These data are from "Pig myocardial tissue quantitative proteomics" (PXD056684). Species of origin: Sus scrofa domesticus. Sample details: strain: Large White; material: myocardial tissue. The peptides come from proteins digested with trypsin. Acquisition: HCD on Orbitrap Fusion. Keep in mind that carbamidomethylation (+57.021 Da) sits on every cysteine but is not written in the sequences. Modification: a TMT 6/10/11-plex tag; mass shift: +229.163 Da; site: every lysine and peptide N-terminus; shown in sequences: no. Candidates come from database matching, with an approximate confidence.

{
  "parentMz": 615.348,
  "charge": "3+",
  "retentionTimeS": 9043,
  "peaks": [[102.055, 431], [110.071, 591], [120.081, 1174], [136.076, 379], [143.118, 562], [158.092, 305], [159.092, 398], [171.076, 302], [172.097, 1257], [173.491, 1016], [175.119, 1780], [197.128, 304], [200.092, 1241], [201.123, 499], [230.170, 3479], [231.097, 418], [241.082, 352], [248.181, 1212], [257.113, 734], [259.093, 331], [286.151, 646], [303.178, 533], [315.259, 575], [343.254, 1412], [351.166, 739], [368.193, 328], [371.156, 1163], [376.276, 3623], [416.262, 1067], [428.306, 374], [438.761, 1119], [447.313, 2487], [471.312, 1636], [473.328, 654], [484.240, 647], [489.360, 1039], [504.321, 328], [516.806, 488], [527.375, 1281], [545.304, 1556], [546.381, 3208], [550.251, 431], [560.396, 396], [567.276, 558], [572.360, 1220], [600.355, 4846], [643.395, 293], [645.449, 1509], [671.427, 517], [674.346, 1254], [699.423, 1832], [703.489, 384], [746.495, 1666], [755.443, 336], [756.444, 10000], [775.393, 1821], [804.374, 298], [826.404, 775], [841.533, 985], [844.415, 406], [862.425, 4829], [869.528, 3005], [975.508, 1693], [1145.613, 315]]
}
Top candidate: LQEVGILSTEELQR (99%)
PTMs: only the fixed ones | Monoisotopic mass: 1843.0254 Da | Cleavages seen: 13 of 13 | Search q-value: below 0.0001 | Neutral mass: 1843.022 Da | Residues the ladder does not order: none
Ions assigned:
- 175.119: y1
- 303.178: y2
- 416.262: y3
- 545.304: y4
- 674.346: y5
- 775.393: y6
- 862.425: y7
- 975.508: y8
- 1145.613: y10
- 343.254: b1
- 471.312: b2
- 600.355: b3
- 699.423: b4
- 756.444: b5
- 869.528: b6
- 158.092: y1-NH3
- 286.151: y2-NH3
- 844.415: y7-H2O
- 315.259: a1
- 572.360: a3
- 671.427: a4
- 841.533: a6
- 201.123: int. LS
- 231.097: int. TE
- 241.082: int. EE-H2O
- 259.093: int. EE
- 102.055: E immonium
- 230.170: tag ion